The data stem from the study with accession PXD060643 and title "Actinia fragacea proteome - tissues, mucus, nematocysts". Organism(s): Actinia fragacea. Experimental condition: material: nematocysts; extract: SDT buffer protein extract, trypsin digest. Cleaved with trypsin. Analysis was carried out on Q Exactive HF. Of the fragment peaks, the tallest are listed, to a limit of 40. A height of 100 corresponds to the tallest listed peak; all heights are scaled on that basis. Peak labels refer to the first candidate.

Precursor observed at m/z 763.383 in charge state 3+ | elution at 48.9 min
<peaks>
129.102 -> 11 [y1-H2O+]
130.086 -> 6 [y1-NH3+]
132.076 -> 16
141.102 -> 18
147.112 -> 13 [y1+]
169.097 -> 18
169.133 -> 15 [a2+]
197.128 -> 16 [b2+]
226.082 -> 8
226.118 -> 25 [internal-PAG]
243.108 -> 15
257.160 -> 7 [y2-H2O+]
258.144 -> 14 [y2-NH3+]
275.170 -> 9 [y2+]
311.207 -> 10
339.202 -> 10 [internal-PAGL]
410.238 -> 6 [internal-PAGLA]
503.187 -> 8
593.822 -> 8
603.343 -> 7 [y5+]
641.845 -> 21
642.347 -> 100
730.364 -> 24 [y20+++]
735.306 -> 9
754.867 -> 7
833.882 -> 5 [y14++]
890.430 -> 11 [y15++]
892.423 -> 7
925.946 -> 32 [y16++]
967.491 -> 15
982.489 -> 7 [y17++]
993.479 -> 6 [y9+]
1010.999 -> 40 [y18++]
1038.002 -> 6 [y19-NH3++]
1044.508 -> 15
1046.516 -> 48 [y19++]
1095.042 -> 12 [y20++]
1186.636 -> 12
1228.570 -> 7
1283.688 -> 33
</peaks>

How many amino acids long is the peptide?
Peptide length = 21 residues.

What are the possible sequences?
VPAGLAIDRLC[+57.0215]ETSSDNTLQK (0.90)